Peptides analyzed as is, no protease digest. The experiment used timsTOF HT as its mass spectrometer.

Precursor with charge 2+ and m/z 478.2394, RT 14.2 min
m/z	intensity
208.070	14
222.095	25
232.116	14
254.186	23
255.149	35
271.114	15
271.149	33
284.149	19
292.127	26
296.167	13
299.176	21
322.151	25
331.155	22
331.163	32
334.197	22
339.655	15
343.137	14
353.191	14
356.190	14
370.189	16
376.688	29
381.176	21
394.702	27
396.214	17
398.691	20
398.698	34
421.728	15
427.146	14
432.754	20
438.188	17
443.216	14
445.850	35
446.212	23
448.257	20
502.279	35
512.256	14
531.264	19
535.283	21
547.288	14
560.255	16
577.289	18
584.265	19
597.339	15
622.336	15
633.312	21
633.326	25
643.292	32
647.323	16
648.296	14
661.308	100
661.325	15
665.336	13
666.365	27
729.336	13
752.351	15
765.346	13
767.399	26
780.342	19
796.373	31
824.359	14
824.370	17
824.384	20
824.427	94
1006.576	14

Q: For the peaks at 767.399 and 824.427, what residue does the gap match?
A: The step is 57.028; glycine (G) has residue mass 57.021 and matches it.

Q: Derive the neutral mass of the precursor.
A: Neutral mass = 2 × (m/z − 1.00728) = 954.464 Da.

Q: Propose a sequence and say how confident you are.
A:
#1 MGTRNTYL (almost certain, 99%)

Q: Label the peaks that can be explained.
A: {"b6-18(2+)": 322.151, "b6(2+)": 331.155, "y3": 396.214, "b4": 446.212, "b5": 560.255, "a6": 633.312, "b6-18": 643.292, "b6": 661.308, "y5": 666.365, "y6": 767.399, "a7": 796.373, "b7": 824.370, "y7": 824.427}